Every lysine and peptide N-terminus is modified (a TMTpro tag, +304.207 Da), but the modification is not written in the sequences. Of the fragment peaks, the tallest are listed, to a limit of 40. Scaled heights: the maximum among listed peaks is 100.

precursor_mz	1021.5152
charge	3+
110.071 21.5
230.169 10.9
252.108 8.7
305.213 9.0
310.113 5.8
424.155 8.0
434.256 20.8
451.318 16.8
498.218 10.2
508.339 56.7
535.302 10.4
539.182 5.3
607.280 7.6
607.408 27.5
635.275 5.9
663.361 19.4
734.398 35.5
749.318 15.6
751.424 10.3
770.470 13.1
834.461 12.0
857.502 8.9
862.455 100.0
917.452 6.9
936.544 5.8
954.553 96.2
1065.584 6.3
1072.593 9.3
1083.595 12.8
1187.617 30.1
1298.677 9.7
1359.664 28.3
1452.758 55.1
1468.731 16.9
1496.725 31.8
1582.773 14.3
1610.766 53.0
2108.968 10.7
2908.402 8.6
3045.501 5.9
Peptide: ETQAQPLDGDHNPGSQEPSYVGK
Posterior probability: 0.99
Next best: -
Molecular formula: C119[13C]14H206N32[15N]4O46
Precursor error: -0.0 ppm
Backbone bonds with an ion: 18 of 22
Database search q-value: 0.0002
Observed mass: 3061.524 Da
Order not shown by the fragments: P6-L7, G9-D10, P13-G14, S15-Q16
Ion assignments:
110.071 → immonium H
252.108 → internal HN
305.213 → cleaved tag
310.113 → internal GDH
424.155 → internal GDHN
434.256 → b1
451.318 → y1
498.218 → internal PLDGD
508.339 → y2
535.302 → b2
607.408 → y3
635.275 → internal PLDGDH
663.361 → b3
734.398 → b4
770.470 → y4
834.461 → a5
857.502 → y5
862.455 → b5
936.544 → y6-H2O
954.553 → y6
1065.584 → y7-H2O
1072.593 → b7
1083.595 → y7
1187.617 → b8
1298.677 → y9
1359.664 → b10
1452.758 → y11
1468.731 → a11
1496.725 → b11
1582.773 → a12
1610.766 → b12
2108.968 → b17

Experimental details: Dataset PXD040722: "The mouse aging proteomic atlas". Origin (species): Mus musculus. Experimental condition: strain: C57BL/6J; genotype: wild type; mixed in run: ages 6, 15, 24 and 30 months. Digestion enzyme: trypsin. Which instrument? Orbitrap Fusion Lumos.